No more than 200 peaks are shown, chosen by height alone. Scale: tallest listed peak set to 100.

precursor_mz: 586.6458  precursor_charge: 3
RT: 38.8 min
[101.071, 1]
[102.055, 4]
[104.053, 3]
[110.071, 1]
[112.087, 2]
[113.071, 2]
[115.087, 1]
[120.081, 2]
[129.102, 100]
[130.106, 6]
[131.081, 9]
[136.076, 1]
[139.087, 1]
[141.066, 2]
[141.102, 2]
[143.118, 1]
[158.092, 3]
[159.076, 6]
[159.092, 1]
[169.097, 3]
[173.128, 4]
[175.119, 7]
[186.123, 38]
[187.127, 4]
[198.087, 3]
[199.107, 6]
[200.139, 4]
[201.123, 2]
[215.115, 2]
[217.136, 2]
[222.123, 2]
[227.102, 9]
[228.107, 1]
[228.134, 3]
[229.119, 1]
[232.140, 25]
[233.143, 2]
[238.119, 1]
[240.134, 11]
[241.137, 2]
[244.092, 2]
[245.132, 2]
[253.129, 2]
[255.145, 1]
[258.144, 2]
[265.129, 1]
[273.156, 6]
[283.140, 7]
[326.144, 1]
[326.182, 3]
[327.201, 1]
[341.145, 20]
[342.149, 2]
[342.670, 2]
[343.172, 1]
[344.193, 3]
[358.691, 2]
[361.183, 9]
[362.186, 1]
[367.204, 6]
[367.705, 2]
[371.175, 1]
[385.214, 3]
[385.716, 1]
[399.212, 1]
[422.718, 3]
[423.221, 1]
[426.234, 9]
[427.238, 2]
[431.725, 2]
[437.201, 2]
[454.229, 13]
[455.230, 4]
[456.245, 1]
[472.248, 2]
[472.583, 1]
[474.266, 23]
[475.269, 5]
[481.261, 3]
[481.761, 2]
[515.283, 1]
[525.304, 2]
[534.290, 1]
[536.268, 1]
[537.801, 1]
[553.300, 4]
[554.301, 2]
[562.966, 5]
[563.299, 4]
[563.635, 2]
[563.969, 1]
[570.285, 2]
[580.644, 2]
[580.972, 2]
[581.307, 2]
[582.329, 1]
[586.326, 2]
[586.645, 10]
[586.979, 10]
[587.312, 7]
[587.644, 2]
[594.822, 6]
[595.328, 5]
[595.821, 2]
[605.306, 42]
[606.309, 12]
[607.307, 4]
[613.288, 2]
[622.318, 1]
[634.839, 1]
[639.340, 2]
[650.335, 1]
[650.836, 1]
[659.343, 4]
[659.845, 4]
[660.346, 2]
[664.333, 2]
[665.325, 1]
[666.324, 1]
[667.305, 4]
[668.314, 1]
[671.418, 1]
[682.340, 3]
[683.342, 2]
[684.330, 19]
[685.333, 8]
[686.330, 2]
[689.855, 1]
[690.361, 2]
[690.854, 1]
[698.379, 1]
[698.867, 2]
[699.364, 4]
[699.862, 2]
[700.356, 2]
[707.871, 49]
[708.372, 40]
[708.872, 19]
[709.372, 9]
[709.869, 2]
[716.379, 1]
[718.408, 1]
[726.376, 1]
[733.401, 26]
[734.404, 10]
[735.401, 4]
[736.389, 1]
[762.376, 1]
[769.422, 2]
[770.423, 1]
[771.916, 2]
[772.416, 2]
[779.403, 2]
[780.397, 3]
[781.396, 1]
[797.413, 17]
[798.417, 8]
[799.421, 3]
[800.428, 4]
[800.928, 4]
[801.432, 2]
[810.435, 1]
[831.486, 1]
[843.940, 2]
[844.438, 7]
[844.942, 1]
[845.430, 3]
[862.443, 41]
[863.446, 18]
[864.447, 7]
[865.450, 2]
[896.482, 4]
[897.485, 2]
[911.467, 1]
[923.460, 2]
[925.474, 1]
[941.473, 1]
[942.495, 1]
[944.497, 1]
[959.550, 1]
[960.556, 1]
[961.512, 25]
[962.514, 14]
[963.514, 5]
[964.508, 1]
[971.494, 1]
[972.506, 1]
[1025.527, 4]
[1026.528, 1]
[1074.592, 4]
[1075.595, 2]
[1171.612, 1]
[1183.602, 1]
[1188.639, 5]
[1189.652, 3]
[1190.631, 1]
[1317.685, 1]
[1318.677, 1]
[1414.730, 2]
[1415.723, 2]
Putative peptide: [Delta:H(2)C(2)]-WTELGALDILQM[Oxidation]LGR
Match probability: 40%
Lower-ranked matches: another sequence or form (confidence 60%)
Fragment annotation:
733.401 → y6
961.512 → y8
232.140 → y2
684.330 → b6
797.413 → b7
962.514 → y8 13C
586.645 → p+++
586.979 → p+++ 13C
734.404 → y6 13C
798.417 → b7 13C
685.333 → b6 13C
175.119 → y1
587.312 → p+++ 13C2
367.204 → y6++
963.514 → y8 13C2
102.055 → imm. E
735.401 → y6 13C2
1025.527 → b9
1074.592 → y9
481.261 → y8++
799.421 → b7 13C2
158.092 → y1-NH3
104.053 → imm. M
1075.595 → y9 13C
367.705 → y6++ 13C
769.422 → a7
587.644 → p+++ 13C3
233.143 → y2 13C
779.403 → b7-H2O
580.644 → p-H2O+++
686.330 → b6 13C2
215.115 → y2-NH3
472.248 → y8-H2O++
481.761 → y8++ 13C
358.691 → y6-NH3++
112.087 → imm. R-NH3
1026.528 → b9 13C
101.071 → imm. Q
666.324 → b6-H2O
238.119 → y4-NH3++
770.423 → a7 13C
716.379 → y6-NH3
537.801 → y9++
159.092 → imm. W

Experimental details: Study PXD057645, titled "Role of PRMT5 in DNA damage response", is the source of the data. The sample was taken from Homo sapiens. Proteins were digested with trypsin. The spectra come from Orbitrap Exploris 240, and fragmentation was by HCD.